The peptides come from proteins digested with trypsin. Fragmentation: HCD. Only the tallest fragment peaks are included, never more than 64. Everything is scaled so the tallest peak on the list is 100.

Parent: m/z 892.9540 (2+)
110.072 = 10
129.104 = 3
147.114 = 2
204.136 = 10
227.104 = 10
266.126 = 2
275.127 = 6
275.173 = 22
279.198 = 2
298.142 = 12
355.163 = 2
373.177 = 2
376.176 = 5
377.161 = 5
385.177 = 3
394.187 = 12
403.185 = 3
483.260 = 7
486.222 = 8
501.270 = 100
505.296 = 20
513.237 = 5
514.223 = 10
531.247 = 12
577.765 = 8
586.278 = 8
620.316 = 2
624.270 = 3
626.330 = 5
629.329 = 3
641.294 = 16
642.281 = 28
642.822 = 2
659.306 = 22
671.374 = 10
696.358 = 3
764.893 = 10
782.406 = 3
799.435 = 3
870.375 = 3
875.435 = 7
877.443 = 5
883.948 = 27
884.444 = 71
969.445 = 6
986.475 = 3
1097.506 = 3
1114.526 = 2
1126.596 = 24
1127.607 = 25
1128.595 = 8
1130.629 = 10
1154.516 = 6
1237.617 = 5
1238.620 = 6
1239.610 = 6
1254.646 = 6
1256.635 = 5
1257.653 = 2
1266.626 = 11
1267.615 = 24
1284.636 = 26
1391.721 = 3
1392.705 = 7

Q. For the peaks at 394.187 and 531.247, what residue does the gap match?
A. The step is 137.060; histidine (H) has residue mass 137.059 and matches it.

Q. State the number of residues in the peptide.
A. Its length is 16 residues.

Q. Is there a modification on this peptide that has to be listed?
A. No modification to report.

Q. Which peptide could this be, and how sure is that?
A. QQHHQPMVQGIPEAGK (99%)

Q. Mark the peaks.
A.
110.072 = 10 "immonium H"
129.104 = 3 "y1-H2O"
147.114 = 2 "y1"
204.136 = 10 "y2"
227.104 = 10 "PE internal"
266.126 = 2 "QH internal"
275.127 = 6 "HH internal"
275.173 = 22 "y3"
279.198 = 2 "?"
298.142 = 12 "PEA internal"
355.163 = 2 "PEAG internal"
373.177 = 2 "?"
376.176 = 5 "b3-H2O"
377.161 = 5 "b3-NH3"
385.177 = 3 "?"
394.187 = 12 "b3"
403.185 = 3 "QHH internal"
483.260 = 7 "y5-H2O"
486.222 = 8 "?"
501.270 = 100 "y5"
505.296 = 20 "?"
513.237 = 5 "b4-H2O"
514.223 = 10 "b4-NH3"
531.247 = 12 "b4"
577.765 = 8 "b10-NH3 2+"
586.278 = 8 "b10 2+"
620.316 = 2 "?"
624.270 = 3 "?"
626.330 = 5 "?"
629.329 = 3 "?"
641.294 = 16 "b5-H2O"
642.281 = 28 "b5-NH3"
642.822 = 2 "b11 2+"
659.306 = 22 "b5"
671.374 = 10 "y7"
696.358 = 3 "y13 2+"
764.893 = 10 "y14 2+"
782.406 = 3 "y8-NH3"
799.435 = 3 "y8"
870.375 = 3 "b7-NH3"
875.435 = 7 "?"
877.443 = 5 "?"
883.948 = 27 "precursor-H2O 2+"
884.444 = 71 "precursor-NH3 2+"
969.445 = 6 "b8-NH3"
986.475 = 3 "b8"
1097.506 = 3 "b9-NH3"
1114.526 = 2 "b9"
1126.596 = 24 "y11"
1127.607 = 25 "y11 M+1"
1128.595 = 8 "?"
1130.629 = 10 "?"
1154.516 = 6 "b10-NH3"
1237.617 = 5 "?"
1238.620 = 6 "?"
1239.610 = 6 "?"
1254.646 = 6 "?"
1256.635 = 5 "a11"
1257.653 = 2 "?"
1266.626 = 11 "b11-H2O"
1267.615 = 24 "b11-NH3"
1284.636 = 26 "b11"
1391.721 = 3 "y13"
1392.705 = 7 "?"

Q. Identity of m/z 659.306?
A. At m/z 659.306: b5, corresponding to the first 5 residues (QQHHQ), charge 1+.

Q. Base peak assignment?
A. That's y5 at m/z 501.270, in other words the last 5 residues (PEAGK), charge 1+.

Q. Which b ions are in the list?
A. b3, b4, b5, b8, b9, b10 and b11.